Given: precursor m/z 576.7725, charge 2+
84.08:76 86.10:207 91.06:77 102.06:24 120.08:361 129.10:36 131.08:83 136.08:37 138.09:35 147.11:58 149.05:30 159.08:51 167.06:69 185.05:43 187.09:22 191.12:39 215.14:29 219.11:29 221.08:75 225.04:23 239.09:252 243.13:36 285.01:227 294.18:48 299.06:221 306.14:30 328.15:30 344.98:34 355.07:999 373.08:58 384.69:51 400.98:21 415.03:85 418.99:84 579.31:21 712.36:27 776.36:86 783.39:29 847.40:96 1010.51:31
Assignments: imm K-NH3 (84.08), imm F (120.08), y1-H2O (129.10), a2 (131.08), y1 (147.11), b2 (159.08), y2 (294.18), b3 (306.14), y6-CH4SO (712.36), y6 (776.36), y7 (847.40)
Proposed peptide: SAFASM(ox)FTFK
Chance of being right: 0.99
Formula: C54H77N11O15S | Monoisotopic mass: 1151.5321 Da | Mass error: -1.5 ppm | Explained intensity: 25% | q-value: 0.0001 | Neutral mass: 1151.530 Da | Stretches of unproven order: S1-A2, S5-T8

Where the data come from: The sample was taken from Flavobacterium johnsoniae. The peptides come from proteins digested with trypsin. Which instrument? Q Exactive Plus. Fragment peaks have been charge-reduced to 1+ wherever their charge could be determined.